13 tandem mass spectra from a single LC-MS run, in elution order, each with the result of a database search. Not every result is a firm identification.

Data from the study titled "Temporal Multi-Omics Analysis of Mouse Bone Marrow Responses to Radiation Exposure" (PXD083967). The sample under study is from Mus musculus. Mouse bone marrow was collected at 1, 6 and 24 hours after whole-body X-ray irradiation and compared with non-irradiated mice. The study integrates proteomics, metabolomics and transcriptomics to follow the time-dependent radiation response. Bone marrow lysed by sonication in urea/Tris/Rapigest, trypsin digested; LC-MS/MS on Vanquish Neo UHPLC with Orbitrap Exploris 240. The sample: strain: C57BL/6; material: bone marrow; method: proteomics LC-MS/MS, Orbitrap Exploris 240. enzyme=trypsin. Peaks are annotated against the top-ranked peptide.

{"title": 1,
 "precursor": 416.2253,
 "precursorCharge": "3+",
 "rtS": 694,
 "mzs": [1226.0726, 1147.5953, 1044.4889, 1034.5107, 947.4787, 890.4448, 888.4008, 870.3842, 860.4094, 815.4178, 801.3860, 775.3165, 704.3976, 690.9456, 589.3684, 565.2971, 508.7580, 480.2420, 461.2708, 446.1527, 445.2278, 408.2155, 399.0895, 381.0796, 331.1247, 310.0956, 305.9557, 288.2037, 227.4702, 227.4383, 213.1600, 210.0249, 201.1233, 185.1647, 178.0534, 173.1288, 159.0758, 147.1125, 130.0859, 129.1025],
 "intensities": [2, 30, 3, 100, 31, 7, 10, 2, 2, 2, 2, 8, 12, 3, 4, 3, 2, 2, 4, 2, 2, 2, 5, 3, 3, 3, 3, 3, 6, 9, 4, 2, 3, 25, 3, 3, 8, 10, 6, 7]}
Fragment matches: 147.1125: y1 | 461.2708: y4 | 589.3684: y5 | 704.3976: y6 | 947.4787: y8 | 1034.5107: y9 | 1147.5953: y10 | 213.1600: b2 | 129.1025: y1-H2O | 130.0859: y1-NH3 | 508.7580: y9-H2O++ | 565.2971: y10-H2O++ | 185.1647: a2 | 173.1288: internal-LS-CO | 201.1233: internal-LS | 331.1247: internal-SGE[Carbamidomethyl] | 446.1527: internal-SGE[Carbamidomethyl]D
Candidate: VLSGE[Carbamidomethyl]DKSNIK
Estimated confidence: moderate
Next best: n/a

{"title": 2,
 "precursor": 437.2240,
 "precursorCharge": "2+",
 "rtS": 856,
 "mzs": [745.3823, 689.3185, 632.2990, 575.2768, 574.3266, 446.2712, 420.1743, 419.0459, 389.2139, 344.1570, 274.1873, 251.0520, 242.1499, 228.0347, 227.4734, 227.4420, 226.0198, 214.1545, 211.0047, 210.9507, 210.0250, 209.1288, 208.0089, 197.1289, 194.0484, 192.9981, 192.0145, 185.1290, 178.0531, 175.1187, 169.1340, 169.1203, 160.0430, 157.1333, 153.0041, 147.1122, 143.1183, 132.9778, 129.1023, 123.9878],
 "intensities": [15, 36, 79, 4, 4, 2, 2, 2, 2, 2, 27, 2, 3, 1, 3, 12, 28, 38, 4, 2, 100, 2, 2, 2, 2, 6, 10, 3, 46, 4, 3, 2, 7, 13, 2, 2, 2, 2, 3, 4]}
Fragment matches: 175.1187: y1 | 274.1873: y2 | 389.2139: y3 | 575.2768: y4 | 632.2990: y5 | 689.3185: y6 | 185.1290: b2 | 242.1499: b3 | 157.1333: a2 | 214.1545: a3
Candidate: ALGGE[Carbamidomethyl]DVR
Estimated confidence: moderate
Next best: [Carbamidomethyl]-ALGGEDVR [very weak]
Positional isomers that this scan does not fully resolve.

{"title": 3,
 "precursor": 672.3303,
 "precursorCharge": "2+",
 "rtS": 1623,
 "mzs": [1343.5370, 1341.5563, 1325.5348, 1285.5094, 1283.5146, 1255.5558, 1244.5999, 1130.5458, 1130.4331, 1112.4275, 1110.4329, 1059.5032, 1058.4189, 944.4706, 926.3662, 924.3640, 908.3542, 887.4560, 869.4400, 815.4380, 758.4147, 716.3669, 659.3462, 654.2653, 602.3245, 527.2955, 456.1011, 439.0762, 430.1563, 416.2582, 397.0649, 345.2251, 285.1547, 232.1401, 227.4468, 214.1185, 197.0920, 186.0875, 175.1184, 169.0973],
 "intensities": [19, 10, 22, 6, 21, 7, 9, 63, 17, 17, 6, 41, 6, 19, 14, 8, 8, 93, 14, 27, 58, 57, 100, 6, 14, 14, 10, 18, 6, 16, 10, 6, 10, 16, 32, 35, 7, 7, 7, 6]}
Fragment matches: 175.1184: y1 | 232.1401: y2 | 345.2251: y3 | 416.2582: y4 | 602.3245: y6 | 659.3462: y7 | 758.4147: y8 | 887.4560: y9 | 1059.5032: y10 | 1130.5458: y11 | 214.1185: b2 | 285.1547: b3 | 527.2955: y5-H2O | 869.4400: y9-H2O | 197.0920: b2-NH3 | 186.0875: internal-NA
Candidate: VNAD[Carbamidomethyl]EVGGEALGR
Estimated confidence: moderate
Next best: VNADEVGGE[Carbamidomethyl]ALGR [very weak]
Positional isomers that this scan does not fully resolve.

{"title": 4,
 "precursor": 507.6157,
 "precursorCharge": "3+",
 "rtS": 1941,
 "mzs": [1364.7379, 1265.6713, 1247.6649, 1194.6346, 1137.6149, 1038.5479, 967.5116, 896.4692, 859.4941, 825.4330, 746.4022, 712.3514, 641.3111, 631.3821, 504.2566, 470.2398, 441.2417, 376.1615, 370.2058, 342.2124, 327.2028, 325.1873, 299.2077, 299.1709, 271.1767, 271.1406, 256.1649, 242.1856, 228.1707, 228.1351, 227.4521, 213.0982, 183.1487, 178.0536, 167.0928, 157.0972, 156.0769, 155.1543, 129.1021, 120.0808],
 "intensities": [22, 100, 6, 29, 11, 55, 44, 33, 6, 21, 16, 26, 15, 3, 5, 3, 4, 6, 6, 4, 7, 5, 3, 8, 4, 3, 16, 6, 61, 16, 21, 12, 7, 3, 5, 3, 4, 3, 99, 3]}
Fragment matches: 896.4692: y6 | 967.5116: y7 | 1137.6149: y9 | 1194.6346: y10 | 228.1351: b2 | 327.2028: b3 | 441.2417: b5 | 299.2077: a3 | 271.1406: internal-NVG | 299.1709: internal-GGLA
Candidate: LNVGGLAH[Carbamidomethyl]EVLWR
Estimated confidence: weak
Next best: LNVGGLAHE[Carbamidomethyl]VLWR [very weak]
Positional isomers that this scan does not fully resolve.

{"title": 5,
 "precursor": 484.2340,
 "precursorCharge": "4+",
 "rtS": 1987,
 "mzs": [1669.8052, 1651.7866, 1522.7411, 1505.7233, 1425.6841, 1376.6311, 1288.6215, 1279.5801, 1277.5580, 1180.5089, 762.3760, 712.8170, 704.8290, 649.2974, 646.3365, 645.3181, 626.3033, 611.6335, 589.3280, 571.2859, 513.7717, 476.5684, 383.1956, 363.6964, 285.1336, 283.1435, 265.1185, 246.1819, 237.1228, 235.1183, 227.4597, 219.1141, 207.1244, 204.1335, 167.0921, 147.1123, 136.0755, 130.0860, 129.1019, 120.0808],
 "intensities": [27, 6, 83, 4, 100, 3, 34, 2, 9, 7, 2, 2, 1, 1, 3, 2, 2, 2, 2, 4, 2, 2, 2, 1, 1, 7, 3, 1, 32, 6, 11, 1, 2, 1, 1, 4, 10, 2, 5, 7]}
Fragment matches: 204.1335: y2 | 589.3280: y6 | 513.7717: y10++ | 571.2859: y11++ | 1288.6215: y12 | 1425.6841: y13 | 1522.7411: y14 | 1669.8052: y15 | 611.6335: y16+++ | 265.1185: b2 | 704.8290: y13-NH3++ | 1505.7233: y14-NH3 | 1651.7866: y15-H2O | 237.1228: a2 | 207.1244: internal-PH-CO | 235.1183: internal-PH | 285.1336: internal-HF | 120.0808: immonium F | 136.0755: immonium Y
Candidate: TYFPHFDVSH[Carbamidomethyl]GSAQVKG
Estimated confidence: moderate
Next best: n/a

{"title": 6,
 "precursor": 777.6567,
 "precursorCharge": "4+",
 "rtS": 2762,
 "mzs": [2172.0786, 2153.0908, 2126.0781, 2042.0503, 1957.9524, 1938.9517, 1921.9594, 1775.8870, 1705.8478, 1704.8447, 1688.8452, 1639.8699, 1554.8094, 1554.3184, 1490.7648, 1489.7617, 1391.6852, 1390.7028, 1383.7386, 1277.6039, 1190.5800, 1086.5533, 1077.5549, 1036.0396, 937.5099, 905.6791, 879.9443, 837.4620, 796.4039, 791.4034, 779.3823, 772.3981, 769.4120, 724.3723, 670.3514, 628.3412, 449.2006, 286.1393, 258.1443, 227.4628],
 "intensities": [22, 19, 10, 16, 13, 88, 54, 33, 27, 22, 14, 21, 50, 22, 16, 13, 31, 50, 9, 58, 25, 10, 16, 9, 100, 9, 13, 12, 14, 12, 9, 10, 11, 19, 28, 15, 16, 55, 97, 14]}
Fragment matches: 670.3514: y6 | 769.4120: y7 | 937.5099: y9 | 1957.9524: y18 | 2172.0786: y20 | 1086.5533: y20++ | 724.3723: b6 | 837.4620: b7 | 1639.8699: b14 | 258.1443: y5-H2O++ | 2153.0908: b19-H2O
Candidate: LLSHC[Carbamidomethyl]LLVTLASH[Carbamidomethyl]HPADFTPAVHASLDK
Estimated confidence: very weak
Next best: LLSHC[Carbamidomethyl]LLVTLASHH[Carbamidomethyl]PADFTPAVHASLDK [very weak]; LLSHC[Carbamidomethyl]LLVTLASHHPAD[Carbamidomethyl]FTPAVHASLDK [very weak]
Positional isomers that this scan does not fully resolve.

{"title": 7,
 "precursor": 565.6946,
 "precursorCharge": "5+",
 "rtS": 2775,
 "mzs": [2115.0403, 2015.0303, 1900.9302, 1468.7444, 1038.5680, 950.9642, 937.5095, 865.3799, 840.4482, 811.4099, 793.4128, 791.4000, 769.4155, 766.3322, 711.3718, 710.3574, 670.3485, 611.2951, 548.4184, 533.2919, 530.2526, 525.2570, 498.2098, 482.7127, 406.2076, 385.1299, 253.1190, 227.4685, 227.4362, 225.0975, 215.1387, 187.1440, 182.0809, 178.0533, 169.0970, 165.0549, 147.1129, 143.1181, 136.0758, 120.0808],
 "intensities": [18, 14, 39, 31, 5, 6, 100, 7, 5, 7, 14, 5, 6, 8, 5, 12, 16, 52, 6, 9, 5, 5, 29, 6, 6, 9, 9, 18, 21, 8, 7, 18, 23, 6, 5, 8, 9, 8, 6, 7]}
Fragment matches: 147.1129: y1 | 533.2919: y5 | 670.3485: y6 | 769.4155: y7 | 840.4482: y8 | 937.5095: y9 | 1038.5680: y10 | 1468.7444: y14 | 1900.9302: y18 | 950.9642: y18++ | 2115.0403: y20 | 225.0975: b2 | 385.1299: b3 | 498.2098: b4 | 611.2951: b5 | 710.3574: b6 | 811.4099: b7 | 406.2076: b7++ | 793.4128: b7-H2O | 169.0970: internal-PA | 187.1440: internal-TL-CO | 215.1387: internal-TL | 120.0808: immonium F
Candidate: SHC[Carbamidomethyl]LLVTLASHHPADFTPAVHASLDK
Estimated confidence: strong
Next best: n/a
Elemental formula: C125H194N36O37S
Precursor mass error: +8.5 ppm

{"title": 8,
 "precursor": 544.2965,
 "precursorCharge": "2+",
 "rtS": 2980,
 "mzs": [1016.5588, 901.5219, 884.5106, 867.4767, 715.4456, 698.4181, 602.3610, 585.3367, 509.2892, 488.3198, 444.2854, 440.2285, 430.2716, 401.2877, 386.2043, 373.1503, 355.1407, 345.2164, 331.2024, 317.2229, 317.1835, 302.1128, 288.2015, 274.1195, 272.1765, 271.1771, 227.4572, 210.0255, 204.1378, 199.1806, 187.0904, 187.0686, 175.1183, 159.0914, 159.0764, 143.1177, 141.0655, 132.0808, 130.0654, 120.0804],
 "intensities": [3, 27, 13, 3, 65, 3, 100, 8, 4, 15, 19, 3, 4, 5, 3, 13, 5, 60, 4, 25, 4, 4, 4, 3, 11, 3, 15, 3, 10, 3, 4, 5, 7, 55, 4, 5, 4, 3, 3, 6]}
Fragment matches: 175.1183: y1 | 288.2015: y2 | 401.2877: y3 | 488.3198: y4 | 602.3610: y5 | 715.4456: y6 | 901.5219: y7 | 1016.5588: y8 | 187.0686: b2 | 373.1503: b3 | 271.1771: y2-NH3 | 585.3367: y5-NH3 | 698.4181: y6-NH3 | 884.5106: y7-NH3 | 355.1407: b3-H2O | 159.0764: a2 | 274.1195: internal-DW-CO | 302.1128: internal-DW | 159.0914: immonium W
Candidate: ADWINSIIR
Estimated confidence: very strong
Next best: n/a
Elemental formula: C49H78N14O14
Precursor mass error: -3.4 ppm

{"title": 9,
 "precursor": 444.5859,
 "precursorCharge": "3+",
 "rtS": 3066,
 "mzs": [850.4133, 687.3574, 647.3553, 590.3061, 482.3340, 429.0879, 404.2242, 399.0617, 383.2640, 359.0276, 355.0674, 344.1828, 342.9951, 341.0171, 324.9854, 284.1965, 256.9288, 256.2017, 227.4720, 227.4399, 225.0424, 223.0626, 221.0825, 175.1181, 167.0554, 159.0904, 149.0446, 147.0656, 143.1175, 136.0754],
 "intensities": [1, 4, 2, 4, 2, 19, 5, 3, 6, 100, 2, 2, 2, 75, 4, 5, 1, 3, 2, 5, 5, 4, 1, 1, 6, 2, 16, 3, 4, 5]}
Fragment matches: 175.1181: y1 | 404.2242: y3 | 590.3061: y4 | 687.3574: y5 | 344.1828: y5++ | 850.4133: y6 | 284.1965: b2 | 383.2640: b3 | 482.3340: b4 | 143.1175: a1 | 256.2017: a2 | 136.0754: immonium Y | 159.0904: immonium W
Candidate: [Carbamidomethyl]-LLVVYPWTQR
Estimated confidence: weak
Next best: n/a

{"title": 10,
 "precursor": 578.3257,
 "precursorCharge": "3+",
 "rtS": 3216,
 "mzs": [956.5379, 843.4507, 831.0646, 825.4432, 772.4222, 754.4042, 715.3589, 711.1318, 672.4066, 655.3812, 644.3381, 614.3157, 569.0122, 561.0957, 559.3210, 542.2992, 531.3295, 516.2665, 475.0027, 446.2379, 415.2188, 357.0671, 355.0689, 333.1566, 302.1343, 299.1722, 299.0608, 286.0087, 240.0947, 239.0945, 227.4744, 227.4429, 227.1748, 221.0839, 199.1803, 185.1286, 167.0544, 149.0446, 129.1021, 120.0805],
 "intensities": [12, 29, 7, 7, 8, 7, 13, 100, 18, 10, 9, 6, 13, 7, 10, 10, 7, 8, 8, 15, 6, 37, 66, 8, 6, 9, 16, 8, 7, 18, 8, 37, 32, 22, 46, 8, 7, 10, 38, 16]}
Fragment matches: 227.1748: b2 | 672.4066: b6 | 129.1021: y1-H2O | 655.3812: b6-NH3 | 199.1803: a2 | 120.0805: immonium F
Candidate: ILLANFLAQTE[Carbamidomethyl]ALMK
Estimated confidence: very weak
Next best: ILLANFLAQTEALM[Carbamidomethyl]K [very weak]; KTKPYIQVDIGGGQTK [very weak]

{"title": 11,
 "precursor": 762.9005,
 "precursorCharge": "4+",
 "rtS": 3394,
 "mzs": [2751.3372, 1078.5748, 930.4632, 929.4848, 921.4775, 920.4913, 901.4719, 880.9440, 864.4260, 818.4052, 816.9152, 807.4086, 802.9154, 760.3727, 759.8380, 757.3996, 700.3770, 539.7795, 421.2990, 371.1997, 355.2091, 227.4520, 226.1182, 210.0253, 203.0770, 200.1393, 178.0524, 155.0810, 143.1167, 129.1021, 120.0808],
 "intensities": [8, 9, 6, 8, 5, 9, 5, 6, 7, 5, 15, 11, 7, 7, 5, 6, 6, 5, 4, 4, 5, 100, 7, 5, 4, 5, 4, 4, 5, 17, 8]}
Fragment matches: 355.2091: y3 | 807.4086: y7 | 920.4913: y8 | 1078.5748: y10 | 539.7795: y10++ | 760.3727: b15++ | 816.9152: b16++ | 929.4848: b19++ | 129.1021: y1-H2O | 700.3770: y14-NH3++ | 226.1182: internal-PGA
Candidate: KVADALANAAGH[Carbamidomethyl]LDDLPGALSALSDLHAHK
Estimated confidence: very weak
Next best: KVADALANAAGHLD[Carbamidomethyl]DLPGALSALSDLHAHK [very weak]; KVAD[Carbamidomethyl]ALANAAGHLDDLPGALSALSDLHAHK [very weak]; KVADALANAAGHLDD[Carbamidomethyl]LPGALSALSDLHAHK [very weak]
Positional isomers that this scan does not fully resolve.

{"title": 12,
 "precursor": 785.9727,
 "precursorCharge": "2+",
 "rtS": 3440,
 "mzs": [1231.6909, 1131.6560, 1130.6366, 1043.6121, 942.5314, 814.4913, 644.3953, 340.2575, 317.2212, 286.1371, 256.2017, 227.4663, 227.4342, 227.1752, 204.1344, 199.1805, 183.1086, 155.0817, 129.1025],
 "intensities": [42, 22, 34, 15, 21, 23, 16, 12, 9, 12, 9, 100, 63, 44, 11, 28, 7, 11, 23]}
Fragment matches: nothing assigned
Candidate: unknown

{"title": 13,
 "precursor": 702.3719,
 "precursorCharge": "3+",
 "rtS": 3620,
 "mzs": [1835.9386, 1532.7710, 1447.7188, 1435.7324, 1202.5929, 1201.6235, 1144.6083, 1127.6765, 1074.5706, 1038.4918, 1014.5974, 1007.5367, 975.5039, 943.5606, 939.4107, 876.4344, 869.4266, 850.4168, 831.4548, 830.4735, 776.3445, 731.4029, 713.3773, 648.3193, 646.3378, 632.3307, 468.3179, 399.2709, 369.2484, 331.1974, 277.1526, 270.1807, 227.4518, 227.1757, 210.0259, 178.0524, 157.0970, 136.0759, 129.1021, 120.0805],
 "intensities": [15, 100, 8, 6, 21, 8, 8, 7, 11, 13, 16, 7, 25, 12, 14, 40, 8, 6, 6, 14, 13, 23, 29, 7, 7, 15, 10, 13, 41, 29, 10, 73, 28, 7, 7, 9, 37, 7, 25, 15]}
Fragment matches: 331.1974: y3 | 646.3378: y6 | 1007.5367: y9 | 1144.6083: y10 | 1201.6235: y11 | 1435.7324: y13 | 1532.7710: y14 | 1835.9386: y17 | 157.0970: b1 | 270.1807: b2 | 369.2484: b3 | 129.1021: a1 | 227.1757: internal-IL | 120.0805: immonium F | 136.0759: immonium Y
Candidate: [Carbamyl]-LIVGFPAYGHTFILSDPSK
Estimated confidence: strong
Next best: n/a
Elemental formula: C100H149N23O27
Precursor mass error: -2.6 ppm